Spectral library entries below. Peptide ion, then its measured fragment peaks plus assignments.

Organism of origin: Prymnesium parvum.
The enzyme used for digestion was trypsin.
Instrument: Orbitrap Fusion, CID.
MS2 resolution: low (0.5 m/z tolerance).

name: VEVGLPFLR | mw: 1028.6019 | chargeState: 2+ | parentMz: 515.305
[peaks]
201.1	26 [a2]
229.1	87 [b2]
230.1	10
288.1	6 [y2]
328.1	19 [b3]
328.4	14
329.2	7
379.0	5
381.2	11
385.3	5 [b4]
401.2	17 [y7^2]
401.8	7
430.3	6
431.4	5
450.2	11
471.1	6
485.3	5
497.3	12
498.3	87 [b5]
499.2	19 [b5+i]
501.9	7
503.3	6
506.7	13
509.4	7
532.3	78 [y4]
533.2	28 [y4+i]
574.4	5
589.3	5
615.2	7
645.3	16 [y5]
660.1	12
702.3	25
702.6	33 [y6]
703.4	17 [y6+i]
709.1	5
785.4	9
786.4	6
801.5	100 [y7]
802.5	69
899.4	10
Assignment confidence: 99%